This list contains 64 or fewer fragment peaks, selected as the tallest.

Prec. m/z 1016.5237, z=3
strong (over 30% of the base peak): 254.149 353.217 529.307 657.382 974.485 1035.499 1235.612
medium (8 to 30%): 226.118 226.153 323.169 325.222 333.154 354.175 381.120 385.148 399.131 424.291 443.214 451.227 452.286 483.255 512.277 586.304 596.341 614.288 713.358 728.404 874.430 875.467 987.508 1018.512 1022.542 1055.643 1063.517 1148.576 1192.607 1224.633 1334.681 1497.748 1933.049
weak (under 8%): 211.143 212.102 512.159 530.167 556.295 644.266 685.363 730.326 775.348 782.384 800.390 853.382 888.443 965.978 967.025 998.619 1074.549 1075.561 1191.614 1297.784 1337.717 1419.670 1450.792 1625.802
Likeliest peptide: FGQVDDLVLIPPQQYVSLC(+57.02)FAQPGTVR
Chance of being right: 99%
Elemental formula: C139H215N35O40S | Backbone bonds with an ion: 13 of 26 | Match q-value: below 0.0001 | Observed mass: 3046.549 Da
Peak labels: 211.143 int. IP | 226.118 int. PQ | 323.169 int. PPQ | 333.154 b3+ | 354.175 int. PQQ | 443.214 int. VDDL | 451.227 int. PPQQ | 512.277 y5-NH3+ | 529.307 y5+ | 614.288 int. PPQQY | 644.266 b6-H2O+ | 713.358 int. PPQQYV | 728.404 y7+ | 874.430 b8+ | 875.467 y8+ | 965.978 y17-NH3++ | 974.485 y17++ | 987.508 b9+ | 1035.499 y9+ | 1148.576 y10+ | 1235.612 y11+ | 1334.681 y12+ | 1497.748 y13+ | 1625.802 y14+

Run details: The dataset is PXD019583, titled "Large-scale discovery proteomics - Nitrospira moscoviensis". The sample under study is from Nitrospira moscoviensis. The sample: run type: fraction series; strain: M-1; genome: NZ_CP011801.1; material: cells; medium: NOB mineral salts medium with nitrite; setting: membrane bioreactor, steady state; extract: soluble protein fraction, high pH reversed-phase fractionated; fraction: high pH fraction 8. Proteolysis was carried out with trypsin. Which instrument? Q Exactive.